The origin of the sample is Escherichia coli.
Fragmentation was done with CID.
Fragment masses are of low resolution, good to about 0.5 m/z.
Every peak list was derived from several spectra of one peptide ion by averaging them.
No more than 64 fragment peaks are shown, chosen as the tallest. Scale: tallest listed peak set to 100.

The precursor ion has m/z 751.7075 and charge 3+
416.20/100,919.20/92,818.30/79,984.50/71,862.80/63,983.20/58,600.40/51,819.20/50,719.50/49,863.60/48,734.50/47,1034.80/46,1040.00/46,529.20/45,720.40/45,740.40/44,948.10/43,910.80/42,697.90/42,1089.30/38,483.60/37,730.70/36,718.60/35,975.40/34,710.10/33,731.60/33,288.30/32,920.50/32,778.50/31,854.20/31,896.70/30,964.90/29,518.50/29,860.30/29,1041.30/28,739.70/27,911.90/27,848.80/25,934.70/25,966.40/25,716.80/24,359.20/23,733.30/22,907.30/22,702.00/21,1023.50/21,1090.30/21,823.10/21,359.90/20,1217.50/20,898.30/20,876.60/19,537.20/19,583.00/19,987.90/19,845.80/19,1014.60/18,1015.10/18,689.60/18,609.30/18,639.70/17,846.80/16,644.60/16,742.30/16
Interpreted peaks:
288.30: y2 +LR
359.20: y3 +A
416.20: y4 +G
529.20: y5 +L
600.40: y6 +A
860.30: y8 +EM
975.40: y9 +D
1089.30: y10 +N
1217.50: y11 +Q
609.30: y11^2
644.60: y12^2 +A
718.60: y13^2 +F
1023.50: y19^2
818.30: b8
518.50: b10^2 +FA
583.00: b11^2 +Q
639.70: b12^2 +N
862.80: b16^2
919.20: b17^2 +L
948.10: b18^2 +G
983.20: b19^2 +A
1040.00: b20^2 +L
819.20: b8 13C
1090.30: y10 13C
Peptide candidates:
1. AHPDVQAVFAQNDEMALGALR - high, 99%
Modifications: none
Cleavages seen: 13 of 20
Protein: Ribose import binding protein RbsB (rbsB, P02925)